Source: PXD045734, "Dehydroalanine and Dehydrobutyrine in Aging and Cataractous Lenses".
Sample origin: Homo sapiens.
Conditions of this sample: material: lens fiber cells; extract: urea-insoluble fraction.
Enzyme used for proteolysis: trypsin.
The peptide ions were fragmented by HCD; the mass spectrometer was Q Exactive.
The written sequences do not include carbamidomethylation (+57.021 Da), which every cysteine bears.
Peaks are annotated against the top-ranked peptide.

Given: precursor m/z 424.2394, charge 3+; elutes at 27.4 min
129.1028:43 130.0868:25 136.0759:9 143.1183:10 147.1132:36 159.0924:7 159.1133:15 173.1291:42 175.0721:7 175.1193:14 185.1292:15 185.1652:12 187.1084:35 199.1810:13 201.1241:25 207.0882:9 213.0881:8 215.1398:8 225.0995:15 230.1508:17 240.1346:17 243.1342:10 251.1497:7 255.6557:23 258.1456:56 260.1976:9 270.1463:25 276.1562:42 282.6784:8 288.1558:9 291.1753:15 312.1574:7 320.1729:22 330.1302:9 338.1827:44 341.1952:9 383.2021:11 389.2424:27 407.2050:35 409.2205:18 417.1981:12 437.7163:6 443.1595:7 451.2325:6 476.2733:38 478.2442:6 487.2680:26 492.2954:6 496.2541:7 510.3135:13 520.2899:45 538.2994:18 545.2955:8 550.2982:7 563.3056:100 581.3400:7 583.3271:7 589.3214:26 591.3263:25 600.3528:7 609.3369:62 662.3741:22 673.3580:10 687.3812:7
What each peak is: 147.1132 (y1 +K), 276.1562 (y2 +Q[Deamidated]), 389.2424 (y3 +I), 476.2733 (y4 +S), 563.3056 (y5 +S), 662.3741 (y6 +V), 201.1241 (b2 +SL), 338.1827 (b3 +H), 538.2994 (b5 +SI), 609.3369 (b6 +A), 129.1028 (y1-H2O), 130.0868 (y1-NH3), 258.1456 (y2-H2O), 545.2955 (y5-H2O), 320.1729 (b3-H2O), 407.2050 (b4-H2O), 520.2899 (b5-H2O), 591.3263 (b6-H2O), 173.1291 (a2), 581.3400 (a6), 159.1133 (internal VS-CO), 175.0721 (internal SS), 185.1292 (internal IA), 187.1084 (internal VS), 207.0882 (internal HS-H2O), 215.1398 (internal IQ[Deamidated]-CO), 225.0995 (internal HS), 243.1342 (internal IQ[Deamidated]), 251.1497 (internal LH), 270.1463 (internal SSI-H2O), 288.1558 (internal SSI), 409.2205 (internal HSIA), 417.1981 (internal SSIQ[Deamidated])
Possible sequences:
#1 SLHSIAVSSIQ[Deamidated]K	99%
Formula: C55H95N15O19 | Monoisotopic mass: 1269.6929 Da | Matched intensity: 73% | Cleavages seen: 9 of 11 | Species: Homo sapiens | Stretches of unproven order: S1-L2, S4-I5